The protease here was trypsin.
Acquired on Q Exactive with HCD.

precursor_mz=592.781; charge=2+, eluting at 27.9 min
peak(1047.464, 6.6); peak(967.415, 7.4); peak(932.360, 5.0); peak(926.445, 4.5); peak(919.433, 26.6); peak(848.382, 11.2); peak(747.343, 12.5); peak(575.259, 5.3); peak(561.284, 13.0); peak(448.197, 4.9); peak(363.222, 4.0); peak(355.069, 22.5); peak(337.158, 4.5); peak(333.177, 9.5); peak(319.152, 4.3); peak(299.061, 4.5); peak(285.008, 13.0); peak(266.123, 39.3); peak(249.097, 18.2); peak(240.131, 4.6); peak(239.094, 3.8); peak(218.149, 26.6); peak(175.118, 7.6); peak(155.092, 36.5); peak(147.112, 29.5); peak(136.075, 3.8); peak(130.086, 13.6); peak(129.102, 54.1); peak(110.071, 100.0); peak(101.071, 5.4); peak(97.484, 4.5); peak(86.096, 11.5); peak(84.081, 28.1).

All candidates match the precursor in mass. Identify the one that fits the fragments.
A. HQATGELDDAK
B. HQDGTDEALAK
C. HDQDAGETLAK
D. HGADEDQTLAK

A, peptide HQATGELDDAK. Matched fragment ions of the b and y series: 10 for A, 5 for B, 3 for C and 5 for D.

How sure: 0.99
Peak assignments: 147.112 is y1; 218.149 is y2; 333.177 is y3; 448.197 is y4; 561.284 is y5; 747.343 is y7; 848.382 is y8; 919.433 is y9; 266.123 is b2; 337.158 is b3; 967.415 is b9; 129.102 is y1-H2O; 130.086 is y1-NH3; 249.097 is b2-NH3; 319.152 is b3-H2O; 84.081 is imm K-NH3; 86.096 is imm L/I; 101.071 is imm Q; 110.071 is imm H